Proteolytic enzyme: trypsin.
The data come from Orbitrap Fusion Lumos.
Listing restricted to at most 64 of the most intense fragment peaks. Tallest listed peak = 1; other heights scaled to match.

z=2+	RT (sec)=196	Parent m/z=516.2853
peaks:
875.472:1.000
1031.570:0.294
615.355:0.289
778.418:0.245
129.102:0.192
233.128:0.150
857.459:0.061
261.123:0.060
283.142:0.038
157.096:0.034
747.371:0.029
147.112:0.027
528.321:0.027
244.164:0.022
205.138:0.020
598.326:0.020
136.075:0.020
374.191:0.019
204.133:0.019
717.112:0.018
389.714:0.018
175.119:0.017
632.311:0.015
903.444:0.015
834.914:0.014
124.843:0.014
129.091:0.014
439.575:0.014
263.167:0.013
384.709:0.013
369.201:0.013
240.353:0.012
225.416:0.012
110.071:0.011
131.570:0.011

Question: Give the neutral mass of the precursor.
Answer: 1030.556 Da, found by subtracting 1.00728 from the m/z and multiplying the difference by 2.

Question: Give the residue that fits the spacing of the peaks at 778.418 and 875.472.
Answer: Spacing 97.054 -> proline (P), residue mass 97.053.

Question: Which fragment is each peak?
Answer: y1 +K 147.112, y2 +P 244.164, y4 +QR 528.321, y5 +S 615.355, y6 +Y 778.418, y6^2 389.714, y7 +P 875.472, b2 +GV 157.096, b6 632.311, y5-17 598.326, y7-18 857.459, a2 129.102, int PY-28 233.128, int PY 261.123, imm. Y 136.075

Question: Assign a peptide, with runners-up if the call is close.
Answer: GVPYSQRPK (confidence 99%)

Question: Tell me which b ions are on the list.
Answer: b2 and b6.

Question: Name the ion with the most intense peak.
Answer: m/z 875.472: y7, the last 7 residues (PYSQRPK), charge 1+.

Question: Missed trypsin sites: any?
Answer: There are none.